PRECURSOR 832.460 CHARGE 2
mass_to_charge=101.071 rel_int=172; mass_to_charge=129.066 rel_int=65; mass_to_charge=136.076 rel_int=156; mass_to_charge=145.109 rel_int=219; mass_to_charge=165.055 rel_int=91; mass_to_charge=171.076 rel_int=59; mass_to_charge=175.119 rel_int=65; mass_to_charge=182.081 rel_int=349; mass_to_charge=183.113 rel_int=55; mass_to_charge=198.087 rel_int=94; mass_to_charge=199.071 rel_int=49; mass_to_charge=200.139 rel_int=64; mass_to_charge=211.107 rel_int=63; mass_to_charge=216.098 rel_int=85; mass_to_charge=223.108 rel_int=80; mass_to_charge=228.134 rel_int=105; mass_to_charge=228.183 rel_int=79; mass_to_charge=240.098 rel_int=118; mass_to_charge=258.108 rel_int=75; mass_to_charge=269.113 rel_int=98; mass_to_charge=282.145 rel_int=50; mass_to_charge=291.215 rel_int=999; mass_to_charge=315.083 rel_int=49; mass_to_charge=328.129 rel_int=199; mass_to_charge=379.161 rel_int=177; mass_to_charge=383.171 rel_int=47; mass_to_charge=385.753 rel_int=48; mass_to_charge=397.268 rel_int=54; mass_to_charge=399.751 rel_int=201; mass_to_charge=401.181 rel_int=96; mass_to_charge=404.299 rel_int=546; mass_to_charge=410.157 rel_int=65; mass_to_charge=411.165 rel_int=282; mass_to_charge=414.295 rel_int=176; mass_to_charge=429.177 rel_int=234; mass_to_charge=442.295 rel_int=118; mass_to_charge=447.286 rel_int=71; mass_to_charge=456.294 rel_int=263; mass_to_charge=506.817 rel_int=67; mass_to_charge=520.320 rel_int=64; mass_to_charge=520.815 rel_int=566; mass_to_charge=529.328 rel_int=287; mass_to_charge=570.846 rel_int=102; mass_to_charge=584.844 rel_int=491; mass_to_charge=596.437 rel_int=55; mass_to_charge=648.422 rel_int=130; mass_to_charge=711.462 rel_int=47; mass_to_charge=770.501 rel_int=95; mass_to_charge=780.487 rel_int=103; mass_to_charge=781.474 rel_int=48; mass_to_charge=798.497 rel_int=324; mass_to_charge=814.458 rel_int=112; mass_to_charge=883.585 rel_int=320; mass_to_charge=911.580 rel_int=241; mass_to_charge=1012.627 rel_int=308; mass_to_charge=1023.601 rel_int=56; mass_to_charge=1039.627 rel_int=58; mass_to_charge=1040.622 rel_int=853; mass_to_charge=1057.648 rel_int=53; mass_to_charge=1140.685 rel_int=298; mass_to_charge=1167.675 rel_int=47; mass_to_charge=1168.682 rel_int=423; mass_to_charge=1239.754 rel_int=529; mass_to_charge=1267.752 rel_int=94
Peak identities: 101.071 [immonium Q]; 136.076 [immonium Y]; 145.109 [cleaved tag]; 182.081 [y1]; 198.087 [int QS-18]; 200.139 [int QV-28]; 216.098 [int QS]; 228.134 [int QV]; 240.098 [int EQ-18]; 258.108 [int EQ]; 269.113 [y2]; 379.161 [y3-18]; 397.268 [b2-17]; 399.751 [b6^2]; 414.295 [b2]; 447.286 [b7-18^2]; 456.294 [b7^2]; 520.815 [b8^2]; 584.844 [b9^2]; 711.462 [b5]; 770.501 [a6]; 780.487 [b6-18]; 781.474 [b6-17]; 798.497 [b6]; 883.585 [a7]; 911.580 [b7]; 1012.627 [a8]; 1023.601 [b8-17]; 1040.622 [b8]; 1140.685 [a9]; 1168.682 [b9]; 1239.754 [a10]; 1267.752 [b10]
Leading candidate: [iTRAQ4plex]-IRPISSIEQVQSY (confidence 99%)
Intensity explained: 63%
Backbone bonds with an ion: 9 of 12
Protein: Sperm acrosome-associated protein 9 (Spaca9, Q7TPM5)
Residues: 40-52
Species: Mus musculus
Specificity: one end was not made by the enzyme

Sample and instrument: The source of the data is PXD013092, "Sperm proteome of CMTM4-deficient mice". Material from Mus musculus was analysed. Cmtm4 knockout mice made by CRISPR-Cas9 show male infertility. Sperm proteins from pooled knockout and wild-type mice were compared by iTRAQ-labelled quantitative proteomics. Recorded for this sample: material: sperm; itraq mix: Cmtm4 knockout and wild type. Peptides were produced with trypsin as the protease. The spectra were recorded on Q Exactive.